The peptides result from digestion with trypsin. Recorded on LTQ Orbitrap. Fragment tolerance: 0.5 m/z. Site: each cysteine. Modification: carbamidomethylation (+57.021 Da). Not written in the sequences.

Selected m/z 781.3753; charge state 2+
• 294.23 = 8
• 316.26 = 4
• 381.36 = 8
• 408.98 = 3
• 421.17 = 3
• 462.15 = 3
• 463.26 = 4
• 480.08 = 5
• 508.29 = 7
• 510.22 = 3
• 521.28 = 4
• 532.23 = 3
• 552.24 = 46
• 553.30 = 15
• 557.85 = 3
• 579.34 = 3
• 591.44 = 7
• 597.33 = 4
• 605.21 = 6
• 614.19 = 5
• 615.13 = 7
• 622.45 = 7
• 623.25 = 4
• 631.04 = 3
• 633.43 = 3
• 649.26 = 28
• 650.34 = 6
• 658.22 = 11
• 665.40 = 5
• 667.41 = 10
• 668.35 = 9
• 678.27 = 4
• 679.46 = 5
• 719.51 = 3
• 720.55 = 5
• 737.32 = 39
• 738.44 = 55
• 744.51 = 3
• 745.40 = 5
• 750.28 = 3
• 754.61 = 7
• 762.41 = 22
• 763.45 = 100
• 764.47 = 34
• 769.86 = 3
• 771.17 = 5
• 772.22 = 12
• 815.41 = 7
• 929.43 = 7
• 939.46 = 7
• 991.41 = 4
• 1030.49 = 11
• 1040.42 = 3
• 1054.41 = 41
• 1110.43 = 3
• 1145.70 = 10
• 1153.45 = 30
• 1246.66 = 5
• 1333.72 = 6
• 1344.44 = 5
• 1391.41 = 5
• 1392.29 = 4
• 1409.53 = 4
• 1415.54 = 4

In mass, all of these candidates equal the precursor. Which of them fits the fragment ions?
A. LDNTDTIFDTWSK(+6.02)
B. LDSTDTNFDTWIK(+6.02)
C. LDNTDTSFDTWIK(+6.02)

Answer: B
Totals of matched b and y ions: 3 for A, 14 for B and 7 for C.

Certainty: almost certain
Peaks accounted for:
316.26 → b3
532.23 → b5
553.30 → y4
605.21 → a6
658.22 → y11-H2O++
667.41 → y11++
668.35 → y5
772.22 → precursor-H2O++
815.41 → y6
929.43 → y7
991.41 → b9-H2O
1030.49 → y8
1110.43 → b10
1145.70 → y9
1246.66 → y10
1333.72 → y11
1409.53 → b12